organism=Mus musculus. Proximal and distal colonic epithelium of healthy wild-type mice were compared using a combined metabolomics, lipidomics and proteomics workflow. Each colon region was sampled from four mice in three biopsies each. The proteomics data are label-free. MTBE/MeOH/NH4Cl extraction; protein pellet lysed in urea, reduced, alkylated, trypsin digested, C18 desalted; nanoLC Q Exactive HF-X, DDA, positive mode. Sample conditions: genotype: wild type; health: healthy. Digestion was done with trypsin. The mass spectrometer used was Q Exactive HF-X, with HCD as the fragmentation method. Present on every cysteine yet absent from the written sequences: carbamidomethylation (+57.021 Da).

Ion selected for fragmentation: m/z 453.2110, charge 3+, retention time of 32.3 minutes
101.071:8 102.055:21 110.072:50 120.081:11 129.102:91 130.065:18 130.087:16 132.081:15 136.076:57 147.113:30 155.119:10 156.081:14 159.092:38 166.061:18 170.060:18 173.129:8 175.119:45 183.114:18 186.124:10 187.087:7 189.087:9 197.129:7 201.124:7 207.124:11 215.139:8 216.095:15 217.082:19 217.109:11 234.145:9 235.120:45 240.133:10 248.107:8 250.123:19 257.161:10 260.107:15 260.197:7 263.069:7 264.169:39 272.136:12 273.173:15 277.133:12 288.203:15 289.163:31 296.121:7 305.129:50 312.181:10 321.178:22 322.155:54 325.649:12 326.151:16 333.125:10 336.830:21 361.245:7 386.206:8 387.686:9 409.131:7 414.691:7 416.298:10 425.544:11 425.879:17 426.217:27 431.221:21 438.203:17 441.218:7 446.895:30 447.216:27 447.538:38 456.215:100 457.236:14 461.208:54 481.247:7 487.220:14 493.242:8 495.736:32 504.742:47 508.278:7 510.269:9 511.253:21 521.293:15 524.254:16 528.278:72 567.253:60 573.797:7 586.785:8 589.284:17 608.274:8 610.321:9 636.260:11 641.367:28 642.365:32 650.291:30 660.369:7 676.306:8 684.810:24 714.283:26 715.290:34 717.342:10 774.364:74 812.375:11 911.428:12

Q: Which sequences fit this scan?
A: WYPHGQYHNR (almost certain, 99%)

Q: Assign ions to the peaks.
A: Q immonium = 101.071 | H immonium = 110.072 | Y immonium = 136.076 | W immonium = 159.092 | y1 = 175.119 | y2-NH3 = 272.136 | y2 = 289.163 | a2 = 322.155 | y8+++ = 336.830 | y6++ = 387.686 | y3 = 426.217 | precursor-NH3+++ = 447.538 | y7++ = 456.215 | y8++ = 504.742 | y4 = 589.284 | y5 = 717.342 | y6 = 774.364 | y7 = 911.428
Probably co-isolated: KQEAAIM(+15.99)DYNR, charge 3, m/z 452.22; its peaks: b2 = 257.161 | b3 = 386.206 | b5 = 528.278 | y4 = 567.253 | y5 = 714.283